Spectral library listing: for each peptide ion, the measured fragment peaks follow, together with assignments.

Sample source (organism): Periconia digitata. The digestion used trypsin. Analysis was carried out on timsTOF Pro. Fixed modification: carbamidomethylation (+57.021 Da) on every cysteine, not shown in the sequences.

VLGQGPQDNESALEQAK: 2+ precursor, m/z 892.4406
'588.34': 1 "y5"
'746.40': 2 "y7"
'875.43': 1
'989.49': 1 "y9"
'1329.62': 3 "y12"
'1386.64': 3 "y13"
'1514.70': 3 "y14"
'1571.73': 10 "y15"
'1684.80': 2 "y16"
'1765.85': 6
'1783.87': 100 "precursor"
ID confidence: 99%

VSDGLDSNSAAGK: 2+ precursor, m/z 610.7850
'258.14': 2 "y3-NH3"
'275.17': 2 "y3"
'346.21': 2
'373.17': 5 "SDGL internal"
'400.22': 2
'401.16': 3 "DGLD internal"
'419.15': 2
'433.24': 7 "y5"
'436.20': 1
'440.19': 2
'444.24': 8 "a5"
'454.23': 3 "b5-H2O"
'457.17': 2
'470.20': 2
'472.23': 6 "b5"
'485.21': 2
'488.19': 5
'521.17': 2
'546.28': 2
'547.28': 9 "y6"
'548.24': 2
'552.26': 4
'558.20': 2
'563.27': 2
'572.27': 2
'575.23': 3
'584.22': 2
'587.26': 3 "b6"
'601.26': 3
'603.76': 3
'617.29': 2
'634.31': 20 "y7"
'650.28': 2
'663.28': 2
'675.33': 1
'689.26': 4
'714.31': 1
'716.32': 3
'731.31': 4
'749.34': 77 "y8"
'760.31': 2
'786.34': 2
'788.33': 2 "b8"
'804.36': 9
'831.37': 2
'859.39': 1
'862.42': 13 "y9"
'875.37': 2 "b9"
'902.41': 2 "y10-NH3"
'919.44': 38 "y10"
'928.39': 2 "b10-H2O"
'933.42': 15
'1004.45': 19
'1016.45': 3 "y11-H2O"
'1034.47': 60 "y11"
'1087.49': 3
'1103.50': 6 "y12-H2O"
'1121.50': 44 "y12"
'1131.47': 4
'1175.52': 12
'1184.53': 10
'1202.53': 21
'1220.56': 100 "precursor"
'1222.57': 15
ID confidence: 99%

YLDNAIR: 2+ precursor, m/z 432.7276
'249.16': 5 "a2"
'299.17': 1 "NAI internal"
'359.23': 3
'393.18': 1
'403.23': 2
'405.20': 2
'473.28': 24 "y4"
'516.30': 1
'534.24': 2
'553.28': 1
'555.30': 1
'570.30': 3 "y5-H2O"
'571.28': 1 "y5-NH3"
'588.30': 100 "y5"
'589.68': 1
'599.28': 4
'647.33': 6
'679.37': 3
'684.36': 6 "y6-NH3"
'701.39': 69 "y6"
'711.37': 2
'734.33': 2
'752.39': 6
'911.51': 2
'913.52': 2
ID confidence: 98%